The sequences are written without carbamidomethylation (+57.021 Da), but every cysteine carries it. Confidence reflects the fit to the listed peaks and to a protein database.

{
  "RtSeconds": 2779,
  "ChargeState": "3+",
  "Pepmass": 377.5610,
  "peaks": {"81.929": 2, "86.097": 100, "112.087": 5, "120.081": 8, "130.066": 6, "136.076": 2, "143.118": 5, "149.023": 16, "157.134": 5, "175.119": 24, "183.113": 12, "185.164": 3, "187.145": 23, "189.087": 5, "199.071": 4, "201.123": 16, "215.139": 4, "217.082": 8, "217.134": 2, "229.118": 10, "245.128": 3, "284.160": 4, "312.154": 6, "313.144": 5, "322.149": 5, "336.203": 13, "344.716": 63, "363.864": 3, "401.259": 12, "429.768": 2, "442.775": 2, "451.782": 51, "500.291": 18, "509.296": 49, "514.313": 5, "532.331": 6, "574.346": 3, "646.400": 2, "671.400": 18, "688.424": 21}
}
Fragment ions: 175.119 is y_1; 688.424 is y_5; 344.716 is y_5(2+); 401.259 is y_6(2+); 451.782 is y_7(2+); 509.296 is y_8(2+); 229.118 is b_2; 574.346 is y_4-17; 671.400 is y_5-17; 336.203 is y_5-17(2+); 442.775 is y_7-18(2+); 500.291 is y_8-18(2+); 312.154 is b_3-18; 201.123 is a_2; 187.145 is int. TL-28; 189.087 is int. DT-28; 199.071 is int. DT-18; 215.139 is int. TL; 217.082 is int. DT; 217.134 is int. PF-28; 245.128 is int. PF; 514.313 is int. PFLR; 86.097 is Imm-L/I; 112.087 is Imm-R-17; 120.081 is Imm-F
Likeliest peptide: LDTLPFLRR, 99%
PTMs: none
Calculated monoisotopic mass: 1129.6608 Da
Share of listed intensity explained: 86%
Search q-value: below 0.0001
Order not fixed by the main ion series: P5-R8

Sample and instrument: Sample organism: Frankia alni ACN14a. Sample details: strain: ACN14a. The protease used was trypsin. MS used: Q Exactive.